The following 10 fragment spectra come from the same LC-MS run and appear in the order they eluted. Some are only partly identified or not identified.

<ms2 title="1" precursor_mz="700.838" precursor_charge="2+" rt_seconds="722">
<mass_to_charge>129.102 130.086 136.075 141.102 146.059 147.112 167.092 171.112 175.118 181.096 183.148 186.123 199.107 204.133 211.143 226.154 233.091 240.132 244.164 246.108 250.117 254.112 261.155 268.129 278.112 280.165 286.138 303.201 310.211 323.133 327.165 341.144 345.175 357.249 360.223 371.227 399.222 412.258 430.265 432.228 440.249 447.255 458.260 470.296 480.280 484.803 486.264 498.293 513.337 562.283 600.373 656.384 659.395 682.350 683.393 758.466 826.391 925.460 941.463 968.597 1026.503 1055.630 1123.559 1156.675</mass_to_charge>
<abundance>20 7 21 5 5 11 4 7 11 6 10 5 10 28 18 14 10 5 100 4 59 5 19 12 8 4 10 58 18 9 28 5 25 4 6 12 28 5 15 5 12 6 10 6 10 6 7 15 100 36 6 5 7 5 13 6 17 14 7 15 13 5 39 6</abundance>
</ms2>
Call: NYPTVSED(cam)YKK
Chance of being right: 35%
Competing matches: NYPTVSE(cam)DYKK (prob. 30%)
Neutral mass: 1399.661 Da
Explained peaks, taking the likeliest candidate: 129.102 -> y1-H2O | 130.086 -> y1-NH3 | 136.075 -> immonium Y | 147.112 -> y1 | 250.117 -> a2 | 278.112 -> b2 | 562.283 -> y9²⁺ | 826.391 -> y6 | 925.460 -> y7 | 1026.503 -> y8 | 1123.559 -> y9

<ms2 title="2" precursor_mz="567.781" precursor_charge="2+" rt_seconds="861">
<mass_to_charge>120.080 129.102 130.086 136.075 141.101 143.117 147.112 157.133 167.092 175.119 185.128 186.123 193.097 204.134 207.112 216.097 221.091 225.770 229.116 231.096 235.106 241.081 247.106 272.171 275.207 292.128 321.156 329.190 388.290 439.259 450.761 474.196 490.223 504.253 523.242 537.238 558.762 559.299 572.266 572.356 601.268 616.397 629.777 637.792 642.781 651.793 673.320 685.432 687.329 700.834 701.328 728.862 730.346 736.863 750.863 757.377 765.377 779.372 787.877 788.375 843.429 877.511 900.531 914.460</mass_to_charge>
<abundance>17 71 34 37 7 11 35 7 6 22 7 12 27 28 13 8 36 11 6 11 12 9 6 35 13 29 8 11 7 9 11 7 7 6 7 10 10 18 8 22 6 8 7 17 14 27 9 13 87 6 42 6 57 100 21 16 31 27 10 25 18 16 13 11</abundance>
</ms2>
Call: GYALGTD(cam)APGR
Chance of being right: 70%
Competing matches: none
Neutral mass: 1133.547 Da
Explained peaks: 136.075 -> immonium Y | 175.119 -> y1 | 193.097 -> a2 | 221.091 -> b2 | 292.128 -> b3 | 329.190 -> y3 | 673.320 -> y6 | 730.346 -> y7 | 843.429 -> y8 | 914.460 -> y9

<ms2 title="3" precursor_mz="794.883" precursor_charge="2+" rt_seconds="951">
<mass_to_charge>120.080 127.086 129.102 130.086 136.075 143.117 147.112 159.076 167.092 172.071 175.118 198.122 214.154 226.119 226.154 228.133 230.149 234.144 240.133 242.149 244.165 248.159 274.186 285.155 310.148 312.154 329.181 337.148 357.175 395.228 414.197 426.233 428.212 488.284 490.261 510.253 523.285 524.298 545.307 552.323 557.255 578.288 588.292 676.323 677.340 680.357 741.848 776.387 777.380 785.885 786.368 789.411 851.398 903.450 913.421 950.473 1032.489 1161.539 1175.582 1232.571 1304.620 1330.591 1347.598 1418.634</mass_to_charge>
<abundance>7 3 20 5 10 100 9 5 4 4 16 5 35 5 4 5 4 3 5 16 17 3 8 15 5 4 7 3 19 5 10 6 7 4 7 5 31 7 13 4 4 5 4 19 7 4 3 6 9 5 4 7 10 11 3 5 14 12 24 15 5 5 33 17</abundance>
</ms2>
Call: (cam)-IADAEENLGESEVR
Chance of being right: 85%
Competing matches: none
Matched intensity: 56%; Cleavages seen: 11 of 13; Neutral mass: 1587.751 Da
Explained peaks: 143.117 -> a1 | 175.118 -> y1 | 214.154 -> a2 | 228.133 -> internal NL | 242.149 -> b2 | 274.186 -> y2 | 285.155 -> internal NLG | 329.181 -> a3 | 357.175 -> b3 | 414.197 -> internal ENLG | 428.212 -> b4 | 490.261 -> y4 | 557.255 -> b5 | 676.323 -> y6 | 789.411 -> y7 | 903.450 -> y8 | 913.421 -> b8 | 1032.489 -> y9 | 1161.539 -> y10 | 1232.571 -> y11 | 1347.598 -> y12 | 1418.634 -> y13

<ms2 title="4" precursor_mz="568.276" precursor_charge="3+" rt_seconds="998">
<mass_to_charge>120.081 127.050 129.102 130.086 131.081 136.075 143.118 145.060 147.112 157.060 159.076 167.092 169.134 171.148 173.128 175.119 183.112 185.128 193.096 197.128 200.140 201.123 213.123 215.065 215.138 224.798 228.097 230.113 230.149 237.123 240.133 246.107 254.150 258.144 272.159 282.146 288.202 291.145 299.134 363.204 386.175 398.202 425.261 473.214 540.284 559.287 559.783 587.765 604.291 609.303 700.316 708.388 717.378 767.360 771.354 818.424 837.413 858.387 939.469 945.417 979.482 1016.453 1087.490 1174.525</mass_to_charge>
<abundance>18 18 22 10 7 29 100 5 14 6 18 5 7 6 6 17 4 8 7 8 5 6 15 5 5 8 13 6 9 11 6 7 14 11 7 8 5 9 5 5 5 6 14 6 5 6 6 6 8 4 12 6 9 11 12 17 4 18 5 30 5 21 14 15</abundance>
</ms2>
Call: (cam)-LSSALSAASSAC(cam)DHIR
Chance of being right: 70%
Competing matches: none
Neutral mass: 1701.806 Da
Explained peaks: 131.081 -> internal SA-CO | 143.118 -> a1 | 159.076 -> internal SA | 173.128 -> internal LS-CO | 175.119 -> y1 | 183.112 -> internal LS-H2O | 185.128 -> internal AL | 201.123 -> internal LS | 228.097 -> internal SSA-H2O | 230.113 -> internal SAA | 230.149 -> a2 | 240.133 -> b2-H2O | 246.107 -> internal SSA | 254.150 -> internal SAL-H2O | 258.144 -> b2 | 272.159 -> internal SAL | 288.202 -> y2 | 398.202 -> b4-H2O | 425.261 -> y3 | 473.214 -> y8²⁺ | 540.284 -> y4 | 587.765 -> y11²⁺ | 700.316 -> y5 | 771.354 -> y6 | 858.387 -> y7 | 945.417 -> y8 | 1016.453 -> y9 | 1087.490 -> y10 | 1174.525 -> y11

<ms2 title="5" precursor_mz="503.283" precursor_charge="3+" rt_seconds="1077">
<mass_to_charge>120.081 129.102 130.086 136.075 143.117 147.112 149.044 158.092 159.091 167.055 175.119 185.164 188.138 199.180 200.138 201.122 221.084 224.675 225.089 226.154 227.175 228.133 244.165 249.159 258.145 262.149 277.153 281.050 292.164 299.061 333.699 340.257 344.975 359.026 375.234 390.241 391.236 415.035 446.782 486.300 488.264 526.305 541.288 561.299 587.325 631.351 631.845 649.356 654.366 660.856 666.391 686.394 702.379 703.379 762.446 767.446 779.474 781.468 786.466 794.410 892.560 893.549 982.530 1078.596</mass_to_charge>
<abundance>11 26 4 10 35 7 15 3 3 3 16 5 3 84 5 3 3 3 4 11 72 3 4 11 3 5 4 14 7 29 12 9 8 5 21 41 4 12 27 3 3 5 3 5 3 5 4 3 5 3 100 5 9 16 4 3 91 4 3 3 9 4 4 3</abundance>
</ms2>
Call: (cam)-IQNLNTLQHTLR
Chance of being right: 40%
Competing matches: none
Neutral mass: 1506.827 Da
Explained peaks: 143.117 -> a1 | 158.092 -> y1-NH3 | 175.119 -> y1 | 654.366 -> y5 | 660.856 -> y11-NH3²⁺ | 767.446 -> y6 | 982.530 -> b8 | 1078.596 -> y9-NH3

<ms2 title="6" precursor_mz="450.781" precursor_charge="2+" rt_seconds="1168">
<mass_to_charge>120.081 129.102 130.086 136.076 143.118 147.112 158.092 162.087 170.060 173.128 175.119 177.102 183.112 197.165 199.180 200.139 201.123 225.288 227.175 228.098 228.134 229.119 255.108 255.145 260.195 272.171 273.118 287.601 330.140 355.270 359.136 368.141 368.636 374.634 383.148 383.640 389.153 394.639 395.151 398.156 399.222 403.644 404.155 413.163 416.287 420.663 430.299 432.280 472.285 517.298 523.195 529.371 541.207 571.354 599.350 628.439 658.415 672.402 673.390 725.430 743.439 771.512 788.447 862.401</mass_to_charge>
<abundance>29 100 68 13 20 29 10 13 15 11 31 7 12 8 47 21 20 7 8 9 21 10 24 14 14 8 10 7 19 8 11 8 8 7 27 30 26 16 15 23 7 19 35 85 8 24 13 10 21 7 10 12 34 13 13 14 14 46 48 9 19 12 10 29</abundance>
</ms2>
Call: LIGVGAELK with an M+1 precursor
Chance of being right: 98%
Competing matches: none
Matched intensity: 25%; Cleavages seen: 4 of 8; Neutral mass: 899.547 Da (M+1 peak)
Explained peaks: 129.102 -> y1-H2O | 130.086 -> y1-NH3 | 147.112 -> y1 | 199.180 -> a2 | 227.175 -> b2 | 260.195 -> y2 | 517.298 -> y5 | 673.390 -> y7

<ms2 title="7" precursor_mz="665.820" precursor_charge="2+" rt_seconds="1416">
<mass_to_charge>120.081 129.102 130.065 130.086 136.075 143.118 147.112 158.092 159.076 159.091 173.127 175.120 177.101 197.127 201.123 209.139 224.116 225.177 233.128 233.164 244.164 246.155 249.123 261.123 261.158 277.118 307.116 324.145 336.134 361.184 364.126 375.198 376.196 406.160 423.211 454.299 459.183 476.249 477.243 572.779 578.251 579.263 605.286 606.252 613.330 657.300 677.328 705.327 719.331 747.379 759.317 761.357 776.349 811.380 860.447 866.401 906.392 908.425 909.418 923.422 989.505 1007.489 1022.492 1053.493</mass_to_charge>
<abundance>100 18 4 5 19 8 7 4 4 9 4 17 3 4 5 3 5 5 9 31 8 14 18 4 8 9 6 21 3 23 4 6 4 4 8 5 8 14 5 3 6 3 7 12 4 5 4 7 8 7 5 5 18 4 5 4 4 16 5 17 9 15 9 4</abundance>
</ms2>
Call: WHVFWVDE(cam)R
Chance of being right: 75%
Competing matches: none
Neutral mass: 1329.625 Da
Explained peaks: 120.081 -> immonium F | 158.092 -> y1-NH3 | 159.091 -> immonium W | 175.120 -> y1 | 324.145 -> b2 | 361.184 -> y2 | 423.211 -> b3 | 459.183 -> y3-NH3 | 572.779 -> y8²⁺ | 657.300 -> prec-NH3²⁺ | 761.357 -> y5 | 908.425 -> y6 | 1007.489 -> y7

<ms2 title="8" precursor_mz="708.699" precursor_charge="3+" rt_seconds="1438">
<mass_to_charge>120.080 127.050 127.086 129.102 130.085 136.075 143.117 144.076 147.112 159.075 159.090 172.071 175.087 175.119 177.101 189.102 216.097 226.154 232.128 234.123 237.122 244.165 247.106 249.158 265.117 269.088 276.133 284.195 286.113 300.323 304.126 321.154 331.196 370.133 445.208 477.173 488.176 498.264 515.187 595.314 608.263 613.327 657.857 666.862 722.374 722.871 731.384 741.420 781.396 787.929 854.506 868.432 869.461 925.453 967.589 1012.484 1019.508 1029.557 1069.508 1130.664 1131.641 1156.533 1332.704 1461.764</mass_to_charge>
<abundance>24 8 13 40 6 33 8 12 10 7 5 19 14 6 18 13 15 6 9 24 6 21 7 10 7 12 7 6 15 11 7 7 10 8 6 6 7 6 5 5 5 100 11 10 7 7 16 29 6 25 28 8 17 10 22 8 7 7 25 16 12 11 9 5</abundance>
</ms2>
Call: YSPVTLEAKLTELSEADQK with an M+2 precursor
Chance of being right: 35%
Competing matches: none
Neutral mass: 2123.075 Da (M+2 peak)
Explained peaks: 130.085 -> y1-NH3 | 136.075 -> immonium Y | 147.112 -> y1 | 657.857 -> b12-H2O²⁺ | 666.862 -> b12²⁺ | 722.374 -> y13-H2O²⁺ | 722.871 -> y13-NH3²⁺ | 731.384 -> y13²⁺ | 787.929 -> y14²⁺ | 1332.704 -> b12 | 1461.764 -> y13

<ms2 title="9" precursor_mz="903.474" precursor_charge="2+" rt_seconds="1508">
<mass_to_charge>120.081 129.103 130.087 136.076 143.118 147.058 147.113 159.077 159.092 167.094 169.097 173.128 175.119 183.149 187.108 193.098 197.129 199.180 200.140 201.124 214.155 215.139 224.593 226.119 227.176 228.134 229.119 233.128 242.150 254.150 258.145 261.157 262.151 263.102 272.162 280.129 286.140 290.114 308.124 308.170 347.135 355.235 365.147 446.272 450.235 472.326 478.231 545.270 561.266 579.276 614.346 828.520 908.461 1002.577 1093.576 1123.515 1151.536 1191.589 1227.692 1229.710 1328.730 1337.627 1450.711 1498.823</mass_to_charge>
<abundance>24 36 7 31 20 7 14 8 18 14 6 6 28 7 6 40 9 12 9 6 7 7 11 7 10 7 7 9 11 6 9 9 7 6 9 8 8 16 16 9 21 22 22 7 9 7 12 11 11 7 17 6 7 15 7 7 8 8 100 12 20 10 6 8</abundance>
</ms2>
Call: LIQLWNETYVHFNK with an M+1 precursor
Chance of being right: 95%
Competing matches: none
Matched intensity: 24%; Cleavages seen: 6 of 13; Neutral mass: 1804.933 Da (M+1 peak)
Explained peaks: 120.081 -> immonium F | 129.103 -> y1-H2O | 130.087 -> y1-NH3 | 136.076 -> immonium Y | 147.113 -> y1 | 159.092 -> immonium W | 199.180 -> a2 | 227.176 -> b2 | 261.157 -> y2 | 355.235 -> b3 | 908.461 -> y7 | 1337.627 -> y10 | 1450.711 -> y11

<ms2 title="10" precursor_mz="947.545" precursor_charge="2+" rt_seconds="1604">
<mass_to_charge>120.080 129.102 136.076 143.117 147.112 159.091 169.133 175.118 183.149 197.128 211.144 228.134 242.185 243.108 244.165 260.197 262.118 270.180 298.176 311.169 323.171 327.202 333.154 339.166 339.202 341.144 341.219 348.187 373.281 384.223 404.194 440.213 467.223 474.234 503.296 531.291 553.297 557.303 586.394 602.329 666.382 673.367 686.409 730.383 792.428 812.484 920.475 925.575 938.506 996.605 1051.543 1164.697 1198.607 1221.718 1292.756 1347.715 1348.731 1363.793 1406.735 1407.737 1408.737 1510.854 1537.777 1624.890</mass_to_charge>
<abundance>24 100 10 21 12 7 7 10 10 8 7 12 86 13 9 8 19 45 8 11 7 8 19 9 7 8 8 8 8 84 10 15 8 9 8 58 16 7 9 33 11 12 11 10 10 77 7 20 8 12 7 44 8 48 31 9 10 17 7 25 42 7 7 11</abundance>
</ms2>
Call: (cam)-VINFAAGPAALPENVLLK
Chance of being right: 75%
Competing matches: none
Neutral mass: 1893.075 Da
Explained peaks: 120.080 -> immonium F | 129.102 -> a1 | 147.112 -> y1 | 183.149 -> internal LP-CO | 211.144 -> internal LP | 228.134 -> internal IN | 242.185 -> a2 | 260.197 -> y2 | 262.118 -> internal NF | 270.180 -> b2 | 327.202 -> internal NVL | 333.154 -> internal NFA | 341.144 -> internal PEN | 373.281 -> y3 | 384.223 -> b3 | 404.194 -> internal NFAA | 440.213 -> internal PENV | 503.296 -> a4 | 531.291 -> b4 | 553.297 -> internal PENVL | 586.394 -> y5 | 602.329 -> b5 | 666.382 -> internal PENVLL | 673.367 -> b6 | 730.383 -> b7 | 812.484 -> y7 | 925.575 -> y8 | 996.605 -> y9 | 1164.697 -> y11 | 1221.718 -> y12 | 1292.756 -> y13 | 1363.793 -> y14 | 1510.854 -> y15 | 1624.890 -> y16

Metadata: This sample is of Arabidopsis thaliana origin. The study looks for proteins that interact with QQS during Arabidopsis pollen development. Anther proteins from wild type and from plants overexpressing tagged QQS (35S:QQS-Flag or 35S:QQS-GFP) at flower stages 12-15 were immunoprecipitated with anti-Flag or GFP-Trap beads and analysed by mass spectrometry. Experimental condition: material: anthers; time: flower stage 12-15; extract: immunoprecipitate. Proteins were proteolysed with trypsin. These are HCD spectra acquired on LTQ.